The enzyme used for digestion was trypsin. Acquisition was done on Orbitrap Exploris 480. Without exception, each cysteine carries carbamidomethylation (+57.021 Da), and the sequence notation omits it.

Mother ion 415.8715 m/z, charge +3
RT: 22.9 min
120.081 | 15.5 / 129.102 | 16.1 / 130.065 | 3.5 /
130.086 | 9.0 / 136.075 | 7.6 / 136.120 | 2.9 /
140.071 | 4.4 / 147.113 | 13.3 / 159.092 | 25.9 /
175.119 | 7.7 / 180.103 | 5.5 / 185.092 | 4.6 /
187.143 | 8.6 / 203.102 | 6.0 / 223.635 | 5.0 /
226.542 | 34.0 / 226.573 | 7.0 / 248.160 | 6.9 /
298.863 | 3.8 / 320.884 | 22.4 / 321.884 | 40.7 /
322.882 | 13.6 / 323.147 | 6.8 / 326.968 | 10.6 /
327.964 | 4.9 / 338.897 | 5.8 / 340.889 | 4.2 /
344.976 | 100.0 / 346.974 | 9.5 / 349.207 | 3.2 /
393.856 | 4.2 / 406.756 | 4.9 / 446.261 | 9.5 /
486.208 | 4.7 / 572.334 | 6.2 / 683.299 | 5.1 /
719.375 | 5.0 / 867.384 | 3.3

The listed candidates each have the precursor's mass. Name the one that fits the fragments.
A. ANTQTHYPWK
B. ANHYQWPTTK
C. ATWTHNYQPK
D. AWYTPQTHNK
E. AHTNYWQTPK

The answer is B, ANHYQWPTTK. Match counts for b and y ions: 1 for A, 7 for B, 1 for C, 1 for D and 1 for E.

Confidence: confident, 99%
What each peak is: 147.113 y1+, 248.160 y2+, 349.207 y3+, 446.261 y4+, 223.635 y4++, 323.147 b3+, 486.208 b4+, 129.102 y1-H2O+, 130.086 y1-NH3+, 136.075 imm. Y, 159.092 imm. W